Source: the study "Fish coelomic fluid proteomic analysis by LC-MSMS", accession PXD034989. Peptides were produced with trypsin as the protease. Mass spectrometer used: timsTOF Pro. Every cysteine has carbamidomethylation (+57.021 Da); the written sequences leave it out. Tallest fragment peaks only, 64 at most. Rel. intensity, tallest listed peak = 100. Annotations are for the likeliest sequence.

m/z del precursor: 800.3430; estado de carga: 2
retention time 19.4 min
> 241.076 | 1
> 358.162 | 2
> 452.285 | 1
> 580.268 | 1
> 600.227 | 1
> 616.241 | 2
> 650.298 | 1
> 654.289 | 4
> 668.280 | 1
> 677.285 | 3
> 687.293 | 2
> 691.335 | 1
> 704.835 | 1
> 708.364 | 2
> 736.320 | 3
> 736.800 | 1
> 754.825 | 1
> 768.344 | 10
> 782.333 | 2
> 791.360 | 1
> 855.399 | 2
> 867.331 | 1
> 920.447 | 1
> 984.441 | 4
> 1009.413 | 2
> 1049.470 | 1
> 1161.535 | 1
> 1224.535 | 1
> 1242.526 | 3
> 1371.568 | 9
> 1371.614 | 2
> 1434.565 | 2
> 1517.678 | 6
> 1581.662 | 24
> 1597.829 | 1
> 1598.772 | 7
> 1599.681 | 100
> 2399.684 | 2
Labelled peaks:
- y5, 708.364
- y6 +M(+15.99), 855.399
- y7 +E, 984.441
- y9 +EE, 1242.526
- y10 +E, 1371.568
- b3 +EVE, 358.162
- b5 +EE, 616.241
- y5-NH3, 691.335
- y7-CH4SO, 920.447
- y10-H2O^2+, 677.285
- precursor-CH4SO^2+, 768.344
- precursor, 1599.681
Sequences that fit:
* EVEEEEM(+15.99)EEFRK, 0.90
Molecular formula: C66H102N16O28S; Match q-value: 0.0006; Neutral mass: 1598.671 Da